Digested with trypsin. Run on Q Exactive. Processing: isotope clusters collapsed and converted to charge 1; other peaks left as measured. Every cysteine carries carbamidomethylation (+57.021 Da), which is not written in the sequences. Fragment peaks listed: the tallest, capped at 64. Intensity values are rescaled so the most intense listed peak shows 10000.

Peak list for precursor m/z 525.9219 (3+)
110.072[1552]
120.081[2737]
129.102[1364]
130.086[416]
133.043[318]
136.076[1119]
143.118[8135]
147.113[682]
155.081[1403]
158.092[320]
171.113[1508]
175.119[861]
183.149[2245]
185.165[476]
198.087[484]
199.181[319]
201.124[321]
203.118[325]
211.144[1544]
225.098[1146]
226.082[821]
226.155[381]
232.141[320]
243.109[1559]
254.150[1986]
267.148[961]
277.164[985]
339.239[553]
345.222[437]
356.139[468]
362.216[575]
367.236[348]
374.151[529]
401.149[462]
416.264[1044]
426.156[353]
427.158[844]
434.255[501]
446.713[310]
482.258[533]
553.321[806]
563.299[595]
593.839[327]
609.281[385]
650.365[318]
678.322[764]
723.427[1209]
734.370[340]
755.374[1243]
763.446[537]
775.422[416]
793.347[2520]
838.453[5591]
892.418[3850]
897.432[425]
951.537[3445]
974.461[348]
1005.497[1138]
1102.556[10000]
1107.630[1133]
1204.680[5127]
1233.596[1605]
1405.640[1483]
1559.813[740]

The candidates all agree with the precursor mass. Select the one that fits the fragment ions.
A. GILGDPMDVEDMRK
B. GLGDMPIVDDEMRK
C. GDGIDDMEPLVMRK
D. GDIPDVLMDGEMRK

Candidate B, GLGDMPIVDDEMRK. b and y ions with a match: 7 for A, 12 for B, 3 for C and 3 for D.

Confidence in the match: 99%
Explained peaks:
- 1102.556: y9
- 143.118: a2
- 892.418: y7
- 793.347: y6
- 1233.596: y10
- 171.113: b2
- 1405.640: y12
- 129.102: y1-H2O
- 1005.497: y8
- 678.322: y5
- 147.113: y1
- 563.299: y4
- 434.255: y3
- 401.149: internal-GDMP
- 130.086: y1-NH3
- 446.713: y7 2+